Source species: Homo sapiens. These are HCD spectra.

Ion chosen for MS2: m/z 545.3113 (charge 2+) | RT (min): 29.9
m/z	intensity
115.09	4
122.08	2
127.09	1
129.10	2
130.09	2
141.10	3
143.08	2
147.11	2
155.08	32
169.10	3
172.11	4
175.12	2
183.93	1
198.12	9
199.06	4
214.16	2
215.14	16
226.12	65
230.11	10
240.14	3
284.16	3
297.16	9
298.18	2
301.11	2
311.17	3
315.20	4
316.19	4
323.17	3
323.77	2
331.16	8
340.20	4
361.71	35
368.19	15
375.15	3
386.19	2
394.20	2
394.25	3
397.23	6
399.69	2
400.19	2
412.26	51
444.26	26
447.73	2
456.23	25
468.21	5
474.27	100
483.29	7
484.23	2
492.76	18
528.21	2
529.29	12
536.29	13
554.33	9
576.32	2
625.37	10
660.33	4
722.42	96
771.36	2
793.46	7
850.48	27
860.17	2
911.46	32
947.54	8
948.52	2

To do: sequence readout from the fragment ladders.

With m/z 545.3113 and charge 2+, the precursor has a neutral mass of 1088.608 Da.

y series (read from the C-terminus; start 19.018, water plus a proton):
y1 147.11: +128.09 = K
y3 315.20: +168.09 = a gap that fits A + P (order open)
y4 412.26: +97.06 = P
y5 483.29: +71.03 = A
y6 554.33: +71.04 = A
y7 625.37: +71.04 = A
y8 722.42: +97.05 = P
y9 793.46: +71.04 = A
y10 850.48: +57.02 = G
y11 947.54: +97.06 = P
Last y ion to MH+: 142.08 = a mass that would fit A + A

Series: b; read from: N-terminus; start: a proton (1.007):
b2 143.08: +142.07 = a mass that would fit A + A
b3 240.14: +97.06 = P
b4 297.16: +57.02 = G
b5 368.19: +71.03 = A
b7 536.29: +168.10 = a gap that fits A + P (order open)

These steps get as far as [142.07 Da]PGAPAAAP[168.09 Da]K, leaving the gaps open.

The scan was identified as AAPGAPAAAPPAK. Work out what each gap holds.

142.07 = AA (calculated 142.074)
168.09 = PA (calculated 168.090)
The peptide's calculated mass is 1088.598 Da.

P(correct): 0.99
What each peak is: y1 (147.11) | y3 (315.20) | y4 (412.26) | y5 (483.29) | y6 (554.33) | y7 (625.37) | y8 (722.42) | y8²⁺ (361.71) | y9 (793.46) | y9²⁺ (397.23) | y10 (850.48) | y11 (947.54) | y11²⁺ (474.27) | b2 (143.08) | b3 (240.14) | b4 (297.16) | b5 (368.19) | b7 (536.29) | y1-H2O (129.10) | y1-NH3 (130.09) | y3-NH3 (298.18) | y4-H2O (394.25) | a2 (115.09) | a5 (340.20) | internal PG-CO (127.09) | internal AP-CO (141.10) | internal PG (155.08) | internal AP (169.10) | internal APG (226.12) | internal APAA (311.17) | internal PGAP (323.17)